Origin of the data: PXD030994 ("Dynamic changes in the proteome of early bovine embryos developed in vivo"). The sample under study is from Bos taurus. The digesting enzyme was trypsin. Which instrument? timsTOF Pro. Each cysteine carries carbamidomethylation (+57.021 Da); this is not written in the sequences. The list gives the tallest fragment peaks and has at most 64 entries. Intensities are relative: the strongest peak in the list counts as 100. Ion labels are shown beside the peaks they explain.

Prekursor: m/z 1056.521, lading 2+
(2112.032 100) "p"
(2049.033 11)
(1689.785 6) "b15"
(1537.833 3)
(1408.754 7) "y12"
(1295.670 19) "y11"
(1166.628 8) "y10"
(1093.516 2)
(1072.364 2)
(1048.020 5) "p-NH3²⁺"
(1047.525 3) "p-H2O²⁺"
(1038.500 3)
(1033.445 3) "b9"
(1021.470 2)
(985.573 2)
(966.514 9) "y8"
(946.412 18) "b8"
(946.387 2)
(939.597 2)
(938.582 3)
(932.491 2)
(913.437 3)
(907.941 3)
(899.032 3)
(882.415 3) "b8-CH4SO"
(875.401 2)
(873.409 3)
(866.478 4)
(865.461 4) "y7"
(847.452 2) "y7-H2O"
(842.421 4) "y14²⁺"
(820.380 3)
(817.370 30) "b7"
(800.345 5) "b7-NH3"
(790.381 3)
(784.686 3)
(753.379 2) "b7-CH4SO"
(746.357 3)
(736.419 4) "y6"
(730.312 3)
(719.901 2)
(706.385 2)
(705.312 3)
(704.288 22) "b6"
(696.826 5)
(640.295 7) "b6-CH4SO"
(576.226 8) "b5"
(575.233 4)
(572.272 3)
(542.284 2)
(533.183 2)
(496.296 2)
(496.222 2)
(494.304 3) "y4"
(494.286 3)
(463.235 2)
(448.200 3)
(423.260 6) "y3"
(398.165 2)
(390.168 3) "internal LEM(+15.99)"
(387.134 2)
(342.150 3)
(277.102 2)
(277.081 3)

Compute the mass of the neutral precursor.
2111.027 Da, calculated as (m/z − 1.00728) × 2.

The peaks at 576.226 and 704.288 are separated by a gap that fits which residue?
Here the gap is 128.062, a match for glutamine (Q) with its residue mass of 128.059.

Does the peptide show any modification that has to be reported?
Yes, the peptide bears oxidation on M5.

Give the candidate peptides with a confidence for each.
{"ADLEM(+15.99)QIESLTEELAYLK": 0.85, "SDLEMQIESLTEELAYLK": 0.05}